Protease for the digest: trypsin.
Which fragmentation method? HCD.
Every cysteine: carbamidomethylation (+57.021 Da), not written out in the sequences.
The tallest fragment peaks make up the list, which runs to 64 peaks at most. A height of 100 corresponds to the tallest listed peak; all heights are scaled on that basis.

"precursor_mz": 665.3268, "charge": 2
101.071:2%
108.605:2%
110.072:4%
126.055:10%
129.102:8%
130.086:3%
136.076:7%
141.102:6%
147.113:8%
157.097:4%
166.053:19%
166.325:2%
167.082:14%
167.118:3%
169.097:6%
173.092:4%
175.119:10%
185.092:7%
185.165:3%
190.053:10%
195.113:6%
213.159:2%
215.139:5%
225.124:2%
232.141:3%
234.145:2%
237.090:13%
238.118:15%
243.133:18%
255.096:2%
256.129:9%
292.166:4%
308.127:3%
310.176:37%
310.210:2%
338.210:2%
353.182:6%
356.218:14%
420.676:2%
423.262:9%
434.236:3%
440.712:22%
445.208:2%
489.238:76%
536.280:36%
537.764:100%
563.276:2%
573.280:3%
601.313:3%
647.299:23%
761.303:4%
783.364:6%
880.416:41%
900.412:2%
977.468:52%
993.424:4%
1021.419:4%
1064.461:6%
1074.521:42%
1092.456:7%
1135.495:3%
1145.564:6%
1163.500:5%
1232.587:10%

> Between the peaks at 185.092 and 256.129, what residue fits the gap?
Spacing 71.037 -> alanine (A), residue mass 71.037.

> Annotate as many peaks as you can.
175.119: y1 +R
434.236: y4 +TAS
563.276: y5 +E
783.364: y7 +GY
880.416: y8 +P
440.712: y8(2+)
977.468: y9 +P
489.238: y9(2+)
1074.521: y10 +P
537.764: y10(2+)
1145.564: y11 +A
573.280: y11(2+)
1232.587: y12 +S
185.092: b2 +PS
256.129: b3 +A
353.182: b4 +P
167.082: b2-H2O
238.118: b3-H2O
157.097: a2
141.102: internal-AP-CO
167.118: internal-PP-CO
169.097: internal-AP
173.092: internal-TA
195.113: internal-PP
292.166: internal-PPP
136.076: immonium Y

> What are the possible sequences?
#1 PSAPPPGYETASR | near certain, 99%

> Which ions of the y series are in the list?
y1, y4, y5, y7, y8, y9, y10, y11 and y12.

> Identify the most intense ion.
m/z 537.764 is labelled y10(2+), which refers to the last 10 residues (PPPGYETASR), charge 2+.